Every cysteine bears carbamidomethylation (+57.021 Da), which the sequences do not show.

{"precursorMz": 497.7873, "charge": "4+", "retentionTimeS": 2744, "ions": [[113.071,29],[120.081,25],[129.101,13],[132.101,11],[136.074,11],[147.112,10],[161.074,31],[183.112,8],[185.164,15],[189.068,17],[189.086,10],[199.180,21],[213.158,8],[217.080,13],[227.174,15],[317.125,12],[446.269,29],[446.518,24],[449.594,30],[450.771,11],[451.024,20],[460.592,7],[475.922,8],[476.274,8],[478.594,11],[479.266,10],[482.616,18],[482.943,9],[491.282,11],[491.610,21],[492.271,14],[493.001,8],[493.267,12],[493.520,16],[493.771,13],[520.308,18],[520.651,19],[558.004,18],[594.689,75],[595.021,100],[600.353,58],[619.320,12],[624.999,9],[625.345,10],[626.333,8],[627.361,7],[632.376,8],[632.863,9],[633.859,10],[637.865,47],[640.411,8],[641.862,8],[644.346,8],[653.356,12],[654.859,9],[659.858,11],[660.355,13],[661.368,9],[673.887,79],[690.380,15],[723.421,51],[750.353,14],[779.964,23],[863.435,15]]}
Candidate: GMQLLVFPRPGQTLRFK
Probability: 90%
Other contenders: none
Precursor mass error: +0.6 ppm | Share of listed intensity explained: 36% | Observed mass: 1987.120 Da
Ions assigned: 120.08 -> Imm-F, 129.10 -> y1-18, 147.11 -> y1, 161.07 -> a2, 189.07 -> b2, 317.13 -> b3, 449.59 -> y11(3+), 450.77 -> y15(4+), 451.02 -> y15(4+)+i, 482.62 -> y12(3+), 520.31 -> y13(3+), 558.00 -> y14(3+), 600.35 -> y10(2+), 673.89 -> y11(2+), 723.42 -> y12(2+), 779.96 -> y13(2+)

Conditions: Conditions of this sample: run type: standard. MS/MS fragmentation: HCD. The peptides are synthetic standards.